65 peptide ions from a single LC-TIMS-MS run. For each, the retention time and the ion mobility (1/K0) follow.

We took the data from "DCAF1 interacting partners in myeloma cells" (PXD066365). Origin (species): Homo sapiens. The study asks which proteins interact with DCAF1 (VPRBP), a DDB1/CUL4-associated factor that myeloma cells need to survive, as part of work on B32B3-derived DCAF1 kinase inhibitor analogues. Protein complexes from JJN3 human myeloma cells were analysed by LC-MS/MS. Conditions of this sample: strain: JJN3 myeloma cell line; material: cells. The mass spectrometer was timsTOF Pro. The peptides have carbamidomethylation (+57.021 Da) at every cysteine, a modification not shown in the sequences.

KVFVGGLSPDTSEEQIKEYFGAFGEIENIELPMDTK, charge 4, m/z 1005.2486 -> 1/K0 1.167, RT 110.7 min
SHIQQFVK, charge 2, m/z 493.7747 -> 1/K0 0.839, RT 33.2 min
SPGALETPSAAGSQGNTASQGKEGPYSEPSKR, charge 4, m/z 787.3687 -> 1/K0 1.006, RT 46.2 min
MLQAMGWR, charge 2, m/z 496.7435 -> 1/K0 0.813, RT 64.9 min
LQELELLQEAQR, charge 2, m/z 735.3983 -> 1/K0 0.993, RT 83.9 min
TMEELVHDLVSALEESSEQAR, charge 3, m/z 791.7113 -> 1/K0 1.014, RT 116.1 min
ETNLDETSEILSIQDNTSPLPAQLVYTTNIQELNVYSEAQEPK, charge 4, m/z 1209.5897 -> 1/K0 1.150, RT 111.3 min
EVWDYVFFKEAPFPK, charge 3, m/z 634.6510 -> 1/K0 0.888, RT 102.8 min
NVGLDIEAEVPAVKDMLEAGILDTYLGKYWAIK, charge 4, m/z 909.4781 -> 1/K0 1.131, RT 117.8 min
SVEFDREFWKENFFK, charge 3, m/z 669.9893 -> 1/K0 0.882, RT 91.6 min
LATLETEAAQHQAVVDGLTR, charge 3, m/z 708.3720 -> 1/K0 0.863, RT 73.3 min
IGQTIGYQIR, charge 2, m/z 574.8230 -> 1/K0 0.872, RT 56.9 min
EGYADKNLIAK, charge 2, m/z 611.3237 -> 1/K0 0.910, RT 40.5 min
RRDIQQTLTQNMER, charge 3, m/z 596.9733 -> 1/K0 0.813, RT 47.6 min
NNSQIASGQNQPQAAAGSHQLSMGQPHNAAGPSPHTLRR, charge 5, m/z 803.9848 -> 1/K0 1.003, RT 47.5 min
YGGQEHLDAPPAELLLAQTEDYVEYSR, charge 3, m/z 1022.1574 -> 1/K0 1.039, RT 105.3 min
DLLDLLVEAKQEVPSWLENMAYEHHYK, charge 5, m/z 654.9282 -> 1/K0 0.886, RT 114.5 min
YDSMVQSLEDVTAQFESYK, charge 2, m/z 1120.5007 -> 1/K0 1.200, RT 109.7 min
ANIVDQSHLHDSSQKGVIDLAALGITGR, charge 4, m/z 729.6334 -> 1/K0 0.955, RT 86.9 min
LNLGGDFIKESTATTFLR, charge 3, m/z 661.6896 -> 1/K0 0.891, RT 94.7 min
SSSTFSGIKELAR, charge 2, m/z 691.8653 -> 1/K0 0.999, RT 55.5 min
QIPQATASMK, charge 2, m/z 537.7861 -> 1/K0 0.842, RT 39.6 min
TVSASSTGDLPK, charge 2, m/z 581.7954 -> 1/K0 0.865, RT 40.2 min
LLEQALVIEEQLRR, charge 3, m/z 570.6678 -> 1/K0 0.858, RT 90.8 min
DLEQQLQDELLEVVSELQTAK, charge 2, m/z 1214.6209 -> 1/K0 1.292, RT 119.0 min
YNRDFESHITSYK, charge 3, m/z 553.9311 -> 1/K0 0.819, RT 46.6 min
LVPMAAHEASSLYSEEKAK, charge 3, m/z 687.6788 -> 1/K0 0.898, RT 59.2 min
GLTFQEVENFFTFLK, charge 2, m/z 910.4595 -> 1/K0 1.145, RT 117.0 min
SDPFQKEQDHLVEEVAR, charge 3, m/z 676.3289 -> 1/K0 0.897, RT 69.0 min
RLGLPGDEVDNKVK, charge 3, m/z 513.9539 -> 1/K0 0.834, RT 46.8 min
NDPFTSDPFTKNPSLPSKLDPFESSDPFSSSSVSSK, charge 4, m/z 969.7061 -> 1/K0 0.930, RT 100.6 min
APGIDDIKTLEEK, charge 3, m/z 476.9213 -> 1/K0 0.772, RT 64.7 min
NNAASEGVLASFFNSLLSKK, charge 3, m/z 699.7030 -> 1/K0 0.970, RT 109.2 min
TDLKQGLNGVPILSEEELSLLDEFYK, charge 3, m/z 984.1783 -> 1/K0 1.039, RT 113.1 min
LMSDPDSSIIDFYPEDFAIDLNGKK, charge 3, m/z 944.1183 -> 1/K0 1.068, RT 107.1 min
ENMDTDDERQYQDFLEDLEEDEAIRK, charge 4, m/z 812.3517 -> 1/K0 0.953, RT 97.9 min
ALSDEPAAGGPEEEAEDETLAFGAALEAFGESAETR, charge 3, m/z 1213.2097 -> 1/K0 1.307, RT 115.5 min
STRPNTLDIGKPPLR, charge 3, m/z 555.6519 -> 1/K0 0.883, RT 49.9 min
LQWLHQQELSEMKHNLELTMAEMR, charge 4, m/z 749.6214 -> 1/K0 0.958, RT 99.3 min
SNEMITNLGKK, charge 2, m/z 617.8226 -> 1/K0 0.920, RT 40.0 min
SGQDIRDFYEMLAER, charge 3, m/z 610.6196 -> 1/K0 0.827, RT 95.0 min
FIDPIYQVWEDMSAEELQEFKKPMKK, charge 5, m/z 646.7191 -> 1/K0 0.866, RT 109.3 min
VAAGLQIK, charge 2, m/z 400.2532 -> 1/K0 0.738, RT 42.0 min
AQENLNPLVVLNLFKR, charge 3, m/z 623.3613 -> 1/K0 0.911, RT 107.1 min
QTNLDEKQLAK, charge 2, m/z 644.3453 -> 1/K0 0.928, RT 47.6 min
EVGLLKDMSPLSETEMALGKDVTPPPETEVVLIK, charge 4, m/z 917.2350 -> 1/K0 1.059, RT 106.1 min
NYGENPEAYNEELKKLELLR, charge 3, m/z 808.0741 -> 1/K0 0.918, RT 88.0 min
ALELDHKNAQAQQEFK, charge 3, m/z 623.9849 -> 1/K0 0.862, RT 42.9 min
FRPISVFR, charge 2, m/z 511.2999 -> 1/K0 0.855, RT 59.8 min
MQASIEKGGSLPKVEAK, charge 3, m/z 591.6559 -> 1/K0 0.903, RT 47.2 min
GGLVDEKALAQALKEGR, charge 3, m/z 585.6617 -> 1/K0 0.879, RT 74.6 min
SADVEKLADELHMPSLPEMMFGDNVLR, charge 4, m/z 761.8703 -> 1/K0 1.016, RT 109.9 min
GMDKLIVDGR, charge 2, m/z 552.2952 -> 1/K0 0.870, RT 48.6 min
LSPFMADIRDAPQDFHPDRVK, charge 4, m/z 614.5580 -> 1/K0 0.884, RT 79.8 min
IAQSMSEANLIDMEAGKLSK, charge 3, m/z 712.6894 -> 1/K0 0.948, RT 83.0 min
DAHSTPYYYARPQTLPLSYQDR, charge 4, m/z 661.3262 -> 1/K0 0.909, RT 74.7 min
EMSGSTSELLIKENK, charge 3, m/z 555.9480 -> 1/K0 0.851, RT 52.1 min
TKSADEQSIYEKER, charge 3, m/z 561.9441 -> 1/K0 0.827, RT 17.1 min
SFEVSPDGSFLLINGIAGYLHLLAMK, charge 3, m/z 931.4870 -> 1/K0 1.009, RT 116.8 min
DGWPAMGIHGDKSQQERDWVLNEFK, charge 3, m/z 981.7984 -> 1/K0 1.002, RT 90.8 min
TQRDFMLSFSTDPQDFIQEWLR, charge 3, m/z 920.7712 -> 1/K0 0.999, RT 114.3 min
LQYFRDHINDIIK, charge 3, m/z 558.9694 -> 1/K0 0.814, RT 70.4 min
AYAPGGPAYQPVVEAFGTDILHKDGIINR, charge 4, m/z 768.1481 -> 1/K0 0.973, RT 99.5 min
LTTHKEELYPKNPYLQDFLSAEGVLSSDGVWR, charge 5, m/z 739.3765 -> 1/K0 1.016, RT 105.1 min
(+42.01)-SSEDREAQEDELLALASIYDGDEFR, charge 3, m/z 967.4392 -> 1/K0 1.157, RT 110.7 min